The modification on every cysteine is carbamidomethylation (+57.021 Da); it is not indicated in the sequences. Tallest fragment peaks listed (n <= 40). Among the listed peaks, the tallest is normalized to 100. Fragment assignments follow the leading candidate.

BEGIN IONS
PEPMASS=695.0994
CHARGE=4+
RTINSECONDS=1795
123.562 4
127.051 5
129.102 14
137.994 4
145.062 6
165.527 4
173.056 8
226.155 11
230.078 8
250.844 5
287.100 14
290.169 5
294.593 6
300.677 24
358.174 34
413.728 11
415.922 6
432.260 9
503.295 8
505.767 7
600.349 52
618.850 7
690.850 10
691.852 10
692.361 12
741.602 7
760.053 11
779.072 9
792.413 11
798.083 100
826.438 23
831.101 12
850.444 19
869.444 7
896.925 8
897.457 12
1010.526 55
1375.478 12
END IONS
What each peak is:
ion	m/z
y4	432.260
y5 +A	503.295
y6 +P	600.349
y6^2	300.677
y8 +PE	826.438
y8^2	413.728
y10 +PS	1010.526
y10^2	505.767
y21^3	760.053
y22^3 +G	779.072
y23^3 +G	798.083
y24^3 +V	831.101
b2 +N[+0.9840]G	173.056
b3 +G	230.078
b4 +G	287.100
a2	145.062
prec-NH3^4	690.850
int(PK)	226.155
Ranking:
- N[+0.9840]GGGVGGGELDKKDQEPKPSPEPAAVSR (prob. 90%)
Chemical formula: C116H189N35O44 | Error: +2.1 ppm | Taxon: Homo sapiens

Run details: Taxonomy: Homo sapiens. Proteins were proteolysed with trypsin. The experiment used HCD for fragmentation.